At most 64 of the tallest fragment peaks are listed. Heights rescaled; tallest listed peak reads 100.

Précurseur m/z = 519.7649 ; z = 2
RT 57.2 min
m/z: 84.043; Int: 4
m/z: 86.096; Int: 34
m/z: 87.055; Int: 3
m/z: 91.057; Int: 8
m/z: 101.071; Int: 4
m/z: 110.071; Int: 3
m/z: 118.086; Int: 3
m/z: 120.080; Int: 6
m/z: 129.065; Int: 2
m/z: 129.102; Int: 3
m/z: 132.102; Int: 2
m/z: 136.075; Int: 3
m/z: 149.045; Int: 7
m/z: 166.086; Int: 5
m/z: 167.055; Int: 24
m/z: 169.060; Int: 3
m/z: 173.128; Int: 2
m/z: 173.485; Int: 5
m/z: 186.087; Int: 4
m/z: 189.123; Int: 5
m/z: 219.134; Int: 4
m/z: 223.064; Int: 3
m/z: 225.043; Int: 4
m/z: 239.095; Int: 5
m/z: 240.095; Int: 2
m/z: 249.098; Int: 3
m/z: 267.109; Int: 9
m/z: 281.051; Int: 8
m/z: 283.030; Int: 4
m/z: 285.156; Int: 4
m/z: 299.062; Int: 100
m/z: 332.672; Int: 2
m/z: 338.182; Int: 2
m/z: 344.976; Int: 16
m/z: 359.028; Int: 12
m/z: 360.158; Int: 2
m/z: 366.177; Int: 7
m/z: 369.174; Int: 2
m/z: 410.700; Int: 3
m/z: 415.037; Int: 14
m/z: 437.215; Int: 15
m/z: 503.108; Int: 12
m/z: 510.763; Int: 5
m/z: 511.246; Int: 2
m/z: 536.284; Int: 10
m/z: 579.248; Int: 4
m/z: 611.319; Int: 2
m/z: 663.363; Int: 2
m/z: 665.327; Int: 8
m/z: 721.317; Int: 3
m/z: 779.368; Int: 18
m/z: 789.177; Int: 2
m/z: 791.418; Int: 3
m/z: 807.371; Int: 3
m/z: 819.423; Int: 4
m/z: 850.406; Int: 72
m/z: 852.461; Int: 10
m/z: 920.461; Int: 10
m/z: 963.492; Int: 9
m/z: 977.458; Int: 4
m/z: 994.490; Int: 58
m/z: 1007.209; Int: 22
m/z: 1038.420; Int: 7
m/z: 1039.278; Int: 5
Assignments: 189.12 y2 +LG; 267.11 b2 +(ac)-SH; 366.18 b3 +V; 437.22 b4 +A; 536.28 b5 +V; 665.33 b6 +E; 779.37 b7 +N; 850.41 b8 +A; 963.49 b9 +L; 249.10 b2-H2O; 338.18 a3; 510.76 prec-H2O++; 511.25 prec-NH3++; 84.04 imm(E-H2O); 86.10 imm(L/I); 87.06 imm(N); 110.07 imm(H)
Possible sequences:
1) (ac)-SHVAVENALG: near certain
Calculated mass: 1037.5142 Da
Precursor mass error: +1.0 ppm
Explained intensity: 33%
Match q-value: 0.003
Protein match: ATP-dependent RNA helicase DDX3X (DDX3X, O00571)
Protein positions: 2-11
Observed mass: 1037.515 Da
Stretches of unproven order: S1-H2

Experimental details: This one is from Homo sapiens. Sample conditions: run type: fraction series; strain: SK-N-MC expressing HLA-A*02:01; material: cells; health: Ewing sarcoma; treatment: untreated; extract: HLA class I peptides (bb7.2 immunoprecipitation); fraction: 5. Prep note: protease digestion skipped. Acquired on Orbitrap Fusion.